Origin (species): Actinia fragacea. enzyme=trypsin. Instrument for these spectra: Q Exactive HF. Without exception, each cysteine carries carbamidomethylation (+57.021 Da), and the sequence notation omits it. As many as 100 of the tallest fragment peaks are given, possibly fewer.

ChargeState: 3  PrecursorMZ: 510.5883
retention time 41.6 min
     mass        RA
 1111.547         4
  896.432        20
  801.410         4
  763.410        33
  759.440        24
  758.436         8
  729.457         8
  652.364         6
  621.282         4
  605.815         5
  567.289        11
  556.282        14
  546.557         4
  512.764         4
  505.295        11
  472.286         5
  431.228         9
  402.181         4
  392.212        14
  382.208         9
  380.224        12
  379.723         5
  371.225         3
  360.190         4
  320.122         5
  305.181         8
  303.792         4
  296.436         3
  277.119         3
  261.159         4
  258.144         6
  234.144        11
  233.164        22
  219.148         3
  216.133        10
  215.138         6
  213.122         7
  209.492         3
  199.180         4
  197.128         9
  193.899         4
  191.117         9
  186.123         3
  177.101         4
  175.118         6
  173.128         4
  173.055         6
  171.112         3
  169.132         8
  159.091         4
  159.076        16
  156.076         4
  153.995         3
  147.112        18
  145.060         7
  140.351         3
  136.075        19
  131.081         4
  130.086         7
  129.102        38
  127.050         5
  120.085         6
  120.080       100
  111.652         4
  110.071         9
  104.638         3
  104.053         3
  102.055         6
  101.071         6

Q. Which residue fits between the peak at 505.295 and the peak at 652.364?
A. That is a gap of 147.069, so it matches phenylalanine (F) (residue mass 147.068).

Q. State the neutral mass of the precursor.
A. 1528.743 Da, obtained as 3 × (m/z − 1.00728).

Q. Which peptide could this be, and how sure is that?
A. DGFVSKDEFLSASK [0.99]

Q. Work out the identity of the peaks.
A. 147.112: y1, 234.144: y2, 305.181: y3, 392.212: y4, 505.295: y5, 652.364: y6, 896.432: y8, 512.764: y9(2+), 1111.547: y10, 556.282: y10(2+), 605.815: y11(2+), 173.055: b2, 320.122: b3, 129.102: y1-H2O, 130.086: y1-NH3, 216.133: y2-H2O, 145.060: a2, 131.081: internal SA-CO, 159.076: internal SA, 233.164: internal FL-CO, 261.159: internal FL, 277.119: internal EF, 102.055: immonium E, 120.080: immonium F

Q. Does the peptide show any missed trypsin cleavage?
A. Yes; the enzyme missed 1, after K6.

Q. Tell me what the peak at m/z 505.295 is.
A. Assignment for m/z 505.295: y5, i.e. the last 5 residues (LSASK), charge 1+.